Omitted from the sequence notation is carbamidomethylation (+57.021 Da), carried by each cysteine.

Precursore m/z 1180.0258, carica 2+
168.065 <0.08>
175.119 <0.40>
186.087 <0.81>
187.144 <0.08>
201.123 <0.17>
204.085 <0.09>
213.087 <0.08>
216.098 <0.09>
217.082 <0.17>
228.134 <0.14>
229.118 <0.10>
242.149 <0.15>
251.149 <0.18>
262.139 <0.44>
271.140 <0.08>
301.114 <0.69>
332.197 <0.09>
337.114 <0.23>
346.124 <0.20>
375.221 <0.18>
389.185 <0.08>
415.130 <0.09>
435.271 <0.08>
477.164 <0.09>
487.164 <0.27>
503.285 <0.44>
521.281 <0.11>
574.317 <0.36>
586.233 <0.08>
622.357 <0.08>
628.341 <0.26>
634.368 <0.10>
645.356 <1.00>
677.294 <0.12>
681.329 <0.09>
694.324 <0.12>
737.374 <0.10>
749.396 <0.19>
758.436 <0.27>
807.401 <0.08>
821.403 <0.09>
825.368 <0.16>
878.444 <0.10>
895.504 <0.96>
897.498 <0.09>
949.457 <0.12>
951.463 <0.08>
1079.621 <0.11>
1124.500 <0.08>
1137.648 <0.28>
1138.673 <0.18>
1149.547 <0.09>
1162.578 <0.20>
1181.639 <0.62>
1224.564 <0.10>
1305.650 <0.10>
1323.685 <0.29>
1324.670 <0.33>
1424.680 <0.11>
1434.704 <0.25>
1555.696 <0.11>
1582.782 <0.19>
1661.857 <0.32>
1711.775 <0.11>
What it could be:
  NADMSEEMQEDAIHIAAGAIDK, 0.99
Modified residues: none
Elemental formula: C96H155N27O38S2
Source protein: Dynein light chain (DLC, Q94758)
Residues the ladder does not order: N1-A2, M4-E7, M8-Q9, E10-D11, A12-I13, G18-A19, D21-K22
Assigned peaks: 262.139 (y2), 375.221 (y3), 503.285 (y5), 574.317 (y6), 645.356 (y7), 758.436 (y8), 895.504 (y9), 1079.621 (y11), 1323.685 (y13), 1582.782 (y15), 186.087 (b2), 301.114 (b3), 1434.704 (y14-17), 415.130 (b4-17), 201.123 (int ID-28), 217.082 (int SE), 229.118 (int ID), 242.149 (int GAI), 251.149 (int IH), 271.140 (int AAGA), 346.124 (int SEE), 435.271 (int AIHI), 477.164 (int MSEE)

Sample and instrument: In terms of species, the sample is from Schistosoma mansoni. Digestion: trypsin.